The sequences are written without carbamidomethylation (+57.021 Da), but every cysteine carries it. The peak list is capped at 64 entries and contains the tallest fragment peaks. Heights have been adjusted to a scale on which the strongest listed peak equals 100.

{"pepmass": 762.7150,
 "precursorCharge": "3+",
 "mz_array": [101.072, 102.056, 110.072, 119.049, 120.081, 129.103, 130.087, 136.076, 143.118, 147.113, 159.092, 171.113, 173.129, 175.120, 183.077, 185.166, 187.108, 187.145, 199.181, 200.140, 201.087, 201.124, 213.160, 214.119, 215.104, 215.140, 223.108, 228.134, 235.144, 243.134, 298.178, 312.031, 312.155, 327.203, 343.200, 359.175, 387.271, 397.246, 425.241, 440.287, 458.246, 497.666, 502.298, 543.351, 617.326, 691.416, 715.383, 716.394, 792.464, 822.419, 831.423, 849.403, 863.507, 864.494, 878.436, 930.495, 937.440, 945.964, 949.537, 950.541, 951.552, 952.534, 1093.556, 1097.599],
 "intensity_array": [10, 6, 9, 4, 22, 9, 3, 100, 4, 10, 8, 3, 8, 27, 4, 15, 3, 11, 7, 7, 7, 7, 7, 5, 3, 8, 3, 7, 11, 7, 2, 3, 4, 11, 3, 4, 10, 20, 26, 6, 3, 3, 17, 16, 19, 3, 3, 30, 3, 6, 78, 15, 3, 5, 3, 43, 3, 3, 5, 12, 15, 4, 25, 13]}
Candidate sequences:
#1 IVNLMSGIDSYYVDVDDLVR (prob. 99%)
Chemical formula: C101H160N24O34S | Error: -0.8 ppm | Explained intensity: 59% | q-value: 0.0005 | Protein match: Ribonucleoside-diphosphate reductase large subunit (RNR1, O15909) | Position in protein: 27-46 | Neutral mass: 2285.123 Da | Order not fixed by the main ion series: I1-V2, M5-G7, I8-Y11, L18-V19
Matched peaks:
136.076 Imm-Y
831.423 y7
930.495 y8
716.394 y6
175.120 y1
1093.556 y9
617.326 y5
502.298 y4
185.166 a2
849.403 y15-H2O++
327.203 b3
387.271 y3
200.140 int NL-CO
213.160 b2
228.134 int NL
440.287 b4
214.119 int VN
359.175 int NLM
143.118 int GI-CO
715.383 b7
458.246 int VNLM
187.108 int VD-CO
215.104 int VD
171.113 int GI

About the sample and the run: The biological material was derived from Trypanosoma brucei. Protein digestion was performed with trypsin. The instrument in this experiment was Q Exactive. These are deconvoluted peaks, so an ion of higher charge, the precursor included, can appear at its 1+ m/z.